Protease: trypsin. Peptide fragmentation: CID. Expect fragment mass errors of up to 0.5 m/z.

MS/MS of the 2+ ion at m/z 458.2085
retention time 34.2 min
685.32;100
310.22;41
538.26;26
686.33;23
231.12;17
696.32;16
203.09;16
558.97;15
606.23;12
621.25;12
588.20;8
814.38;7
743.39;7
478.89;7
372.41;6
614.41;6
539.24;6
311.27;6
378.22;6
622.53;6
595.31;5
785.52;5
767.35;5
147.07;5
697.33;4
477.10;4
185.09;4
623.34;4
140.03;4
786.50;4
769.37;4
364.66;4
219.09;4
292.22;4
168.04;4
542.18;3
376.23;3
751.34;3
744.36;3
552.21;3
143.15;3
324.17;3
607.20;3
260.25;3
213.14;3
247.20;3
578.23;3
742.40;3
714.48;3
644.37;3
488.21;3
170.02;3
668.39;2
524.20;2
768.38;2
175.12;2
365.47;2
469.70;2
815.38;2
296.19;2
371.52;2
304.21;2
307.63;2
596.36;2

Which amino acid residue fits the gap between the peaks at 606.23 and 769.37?
Observed 163.14, residue mass 163.06, matched to tyrosine (Y).

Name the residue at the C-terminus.
K, that is, lysine.

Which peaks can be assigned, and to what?
y1 +K 147.07; y2 +Y 310.22; y4 +VE 538.26; y5 +M(+15.99) 685.32; y6 +E 814.38; b2 +TE 231.12; b3 +M(+15.99) 378.22; b5 +VE 606.23; b6 +Y 769.37; y2-H2O 292.22; b2-H2O 213.14; b5-H2O 588.20; b6-H2O 751.34; a2 203.09; y4 13C 539.24; b5 13C 607.20; y5 13C 686.33; y6 13C 815.38

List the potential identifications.
TEM(+15.99)VEYK (almost certain, 99%)

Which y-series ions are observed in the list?
y1, y2, y4, y5 and y6.

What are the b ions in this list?
b2, b3, b5 and b6.